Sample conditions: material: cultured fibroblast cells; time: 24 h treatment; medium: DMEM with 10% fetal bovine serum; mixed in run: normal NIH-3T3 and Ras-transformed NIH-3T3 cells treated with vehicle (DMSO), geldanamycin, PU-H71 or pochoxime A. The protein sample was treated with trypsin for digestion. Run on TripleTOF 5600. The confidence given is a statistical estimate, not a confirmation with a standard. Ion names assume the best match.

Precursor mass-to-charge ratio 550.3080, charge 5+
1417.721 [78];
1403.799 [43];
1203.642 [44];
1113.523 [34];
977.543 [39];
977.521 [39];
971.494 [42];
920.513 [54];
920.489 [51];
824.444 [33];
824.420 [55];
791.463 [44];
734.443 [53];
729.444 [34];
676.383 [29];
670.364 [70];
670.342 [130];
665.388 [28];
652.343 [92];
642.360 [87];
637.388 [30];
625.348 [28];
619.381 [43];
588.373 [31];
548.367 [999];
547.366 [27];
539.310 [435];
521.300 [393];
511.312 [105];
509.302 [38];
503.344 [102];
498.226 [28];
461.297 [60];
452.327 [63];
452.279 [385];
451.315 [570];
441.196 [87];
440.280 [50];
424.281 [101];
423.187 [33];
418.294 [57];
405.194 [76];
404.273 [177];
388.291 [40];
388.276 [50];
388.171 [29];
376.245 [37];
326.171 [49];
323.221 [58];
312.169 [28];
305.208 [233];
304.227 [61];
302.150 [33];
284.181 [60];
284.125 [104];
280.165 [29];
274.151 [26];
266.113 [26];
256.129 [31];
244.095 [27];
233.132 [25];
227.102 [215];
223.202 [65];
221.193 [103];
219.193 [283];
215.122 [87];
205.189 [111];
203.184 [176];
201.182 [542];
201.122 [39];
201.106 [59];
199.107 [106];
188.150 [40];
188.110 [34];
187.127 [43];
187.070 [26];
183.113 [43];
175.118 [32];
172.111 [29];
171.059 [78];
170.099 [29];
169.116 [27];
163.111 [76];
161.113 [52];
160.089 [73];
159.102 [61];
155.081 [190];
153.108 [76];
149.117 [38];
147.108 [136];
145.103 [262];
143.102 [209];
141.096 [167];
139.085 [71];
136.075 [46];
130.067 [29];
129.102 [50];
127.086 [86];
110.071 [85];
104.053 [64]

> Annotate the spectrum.
451.315 (y1), 548.367 (y2), 452.279 (b1), 539.310 (b2), 670.342 (b3), 824.420 (b5), 971.494 (b6), 1403.799 (b7), 521.300 (b2-H2O), 652.343 (b3-H2O), 977.521 (b13-H2O++), 424.281 (a1), 511.312 (a2), 642.360 (a3), 302.150 (int. PGF), 326.171 (int. PEV), 441.196 (int. PEVD), 734.443 (int. PGFK[iTRAQ8plex]), 791.463 (int. PGFK[iTRAQ8plex]G), 920.513 (int. PGFK[iTRAQ8plex]GE), 104.053 (imm. M), 305.208 (cleaved tag)

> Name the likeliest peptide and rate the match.
[iTRAQ8plex]-FSMPGFK[iTRAQ8plex]GEGPEVDIPK[iTRAQ8plex]
P(correct): 0.99
Competing matches: none

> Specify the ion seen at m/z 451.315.
The m/z 451.315 peak is y1, meaning the last residue (K), charge 1+.

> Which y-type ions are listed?
y1 and y2.